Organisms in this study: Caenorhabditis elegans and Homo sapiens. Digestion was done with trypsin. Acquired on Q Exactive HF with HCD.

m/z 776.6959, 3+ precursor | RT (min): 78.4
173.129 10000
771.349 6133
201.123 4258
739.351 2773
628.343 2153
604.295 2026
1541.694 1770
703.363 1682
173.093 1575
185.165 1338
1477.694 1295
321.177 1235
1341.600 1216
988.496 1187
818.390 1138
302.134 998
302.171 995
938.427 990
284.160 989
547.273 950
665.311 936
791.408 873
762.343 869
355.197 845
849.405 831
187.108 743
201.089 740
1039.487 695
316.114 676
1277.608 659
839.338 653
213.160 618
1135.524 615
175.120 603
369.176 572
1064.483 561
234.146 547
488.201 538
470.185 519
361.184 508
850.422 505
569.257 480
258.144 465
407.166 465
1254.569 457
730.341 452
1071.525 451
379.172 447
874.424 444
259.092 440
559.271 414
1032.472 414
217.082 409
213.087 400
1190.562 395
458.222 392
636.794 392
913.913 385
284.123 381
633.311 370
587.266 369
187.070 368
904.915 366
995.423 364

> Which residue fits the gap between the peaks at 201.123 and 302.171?
Peak-to-peak difference 101.048; matches threonine (T), residue mass 101.048.

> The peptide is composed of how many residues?
It has 23 residues.

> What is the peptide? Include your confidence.
TVTAEEGVPDGHM(+15.99)GLDVGPESSK
Confidence in the match: 99%

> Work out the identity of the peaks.
173.093 internal TA
173.129 a2
187.070 internal EG
201.089 internal AE
201.123 b2
213.087 internal PD
217.082 internal ES
234.146 y2
259.092 internal EE
284.123 internal GPE
284.160 b3-18
302.134 internal TAE
302.171 b3
316.114 internal EEG
321.177 y3
355.197 b4-18
369.176 internal GVPD
407.166 internal PDGH
547.273 y5
587.266 y6-17
604.295 y6
633.311 y13-64^2
636.794 y12^2
665.311 y13^2
703.363 y7
739.351 y15-64^2
762.343 y15-18^2
771.349 y15^2
818.390 y8
904.915 y18-18^2
913.913 y18^2
988.496 y10
1064.483 y21^2
1135.524 y11
1254.569 y12-18
1477.694 y15-64
1541.694 y15

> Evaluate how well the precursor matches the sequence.
The error is +3.1 ppm relative to the theoretical m/z of 776.6935.

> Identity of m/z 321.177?
The peak at m/z 321.177 belongs to y3, i.e. the last 3 residues (SSK), charge 1+.

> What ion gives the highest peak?
That peak, m/z 173.129, is a2: the first 2 residues (TV), charge 1+, minus CO.